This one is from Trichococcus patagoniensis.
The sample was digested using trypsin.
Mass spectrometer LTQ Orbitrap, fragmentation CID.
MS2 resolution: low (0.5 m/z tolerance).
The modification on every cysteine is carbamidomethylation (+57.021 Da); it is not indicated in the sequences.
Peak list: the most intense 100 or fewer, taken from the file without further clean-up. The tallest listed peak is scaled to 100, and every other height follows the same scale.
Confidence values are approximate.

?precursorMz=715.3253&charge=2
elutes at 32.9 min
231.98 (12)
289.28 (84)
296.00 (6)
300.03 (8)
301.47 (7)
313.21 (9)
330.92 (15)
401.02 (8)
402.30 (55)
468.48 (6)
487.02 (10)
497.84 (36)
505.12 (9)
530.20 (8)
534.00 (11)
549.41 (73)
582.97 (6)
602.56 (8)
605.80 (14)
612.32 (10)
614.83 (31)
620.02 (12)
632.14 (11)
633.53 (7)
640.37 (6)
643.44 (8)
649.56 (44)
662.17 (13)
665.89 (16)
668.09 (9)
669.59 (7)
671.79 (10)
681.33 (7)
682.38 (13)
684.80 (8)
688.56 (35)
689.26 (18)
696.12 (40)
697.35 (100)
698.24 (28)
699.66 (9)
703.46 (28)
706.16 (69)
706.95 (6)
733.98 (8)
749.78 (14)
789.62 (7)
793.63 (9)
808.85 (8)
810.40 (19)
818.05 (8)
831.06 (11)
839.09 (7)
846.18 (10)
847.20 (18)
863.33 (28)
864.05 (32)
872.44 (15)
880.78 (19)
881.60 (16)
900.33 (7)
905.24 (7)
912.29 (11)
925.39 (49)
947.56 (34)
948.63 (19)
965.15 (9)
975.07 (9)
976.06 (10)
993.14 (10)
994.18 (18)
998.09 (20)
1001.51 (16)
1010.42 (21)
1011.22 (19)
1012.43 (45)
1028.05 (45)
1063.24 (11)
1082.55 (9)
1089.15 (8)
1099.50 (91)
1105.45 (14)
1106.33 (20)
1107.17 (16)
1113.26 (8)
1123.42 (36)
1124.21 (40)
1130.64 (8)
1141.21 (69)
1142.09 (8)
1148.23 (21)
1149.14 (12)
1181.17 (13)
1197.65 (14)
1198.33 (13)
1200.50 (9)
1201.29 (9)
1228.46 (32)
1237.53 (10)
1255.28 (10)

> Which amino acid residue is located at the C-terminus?
Arginine (R)

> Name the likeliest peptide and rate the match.
- SNESSDNFFLGGR, 0.99

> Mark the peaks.
- y2, 231.98
- y3, 289.28
- b3-H2O, 313.21
- b3, 330.92
- b4-NH3, 401.02
- y4, 402.30
- b5-H2O, 487.02
- b5, 505.12
- y5, 549.41
- y11^2, 614.83
- b6, 620.02
- y12^2, 671.79
- y6, 696.12
- precursor-H2O^2, 706.16
- y7, 810.40
- b8-H2O, 863.33
- y8, 925.39
- b9-H2O, 1010.42
- y9, 1012.43
- y10, 1099.50
- b10-H2O, 1123.42
- b10, 1141.21
- b10 iso1, 1142.09
- b11, 1198.33
- y11, 1228.46
- b12-H2O, 1237.53
- b12, 1255.28

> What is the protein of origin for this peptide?
Sodium/proline symporter (C8U37_10536, A0A2T5IMU8), residues 28 to 40.